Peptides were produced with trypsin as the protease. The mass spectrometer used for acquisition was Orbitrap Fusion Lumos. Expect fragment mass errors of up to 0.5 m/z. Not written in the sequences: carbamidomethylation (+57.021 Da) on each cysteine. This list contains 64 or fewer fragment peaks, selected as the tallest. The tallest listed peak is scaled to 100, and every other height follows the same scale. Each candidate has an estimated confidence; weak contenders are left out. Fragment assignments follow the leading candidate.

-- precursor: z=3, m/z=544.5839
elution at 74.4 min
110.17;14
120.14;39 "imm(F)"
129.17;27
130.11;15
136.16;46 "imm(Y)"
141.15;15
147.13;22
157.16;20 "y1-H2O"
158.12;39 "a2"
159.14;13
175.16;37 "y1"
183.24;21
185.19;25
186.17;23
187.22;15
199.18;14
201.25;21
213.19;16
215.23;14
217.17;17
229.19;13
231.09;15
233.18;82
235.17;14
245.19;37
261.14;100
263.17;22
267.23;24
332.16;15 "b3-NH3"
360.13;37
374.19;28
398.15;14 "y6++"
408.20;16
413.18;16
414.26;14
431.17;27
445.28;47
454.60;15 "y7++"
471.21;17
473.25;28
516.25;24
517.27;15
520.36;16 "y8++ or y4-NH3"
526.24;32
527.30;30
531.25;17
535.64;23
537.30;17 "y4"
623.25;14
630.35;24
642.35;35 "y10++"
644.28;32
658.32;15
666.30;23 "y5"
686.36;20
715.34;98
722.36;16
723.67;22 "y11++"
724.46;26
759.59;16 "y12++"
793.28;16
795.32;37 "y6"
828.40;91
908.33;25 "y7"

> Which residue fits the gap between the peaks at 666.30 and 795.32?
That is a gap of 129.02, so it matches glutamate (E) (residue mass 129.04).

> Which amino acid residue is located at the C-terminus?
The residue is arginine (R).

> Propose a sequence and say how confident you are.
NAYDEMLEEFSKR
Chance of being right: 99%

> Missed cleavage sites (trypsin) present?
The sequence shows 1: after K12.

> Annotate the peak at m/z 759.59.
Ion: y12++. m/z: 759.59. Corresponds to the last 12 residues (AYDEMLEEFSKR), charge 2+.

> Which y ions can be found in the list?
y1, y4, y5, y6, y7, y10, y11 and y12.

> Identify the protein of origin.
Uncharacterized protein (SPN3US_0128, G5DEM1), residues 90 to 102.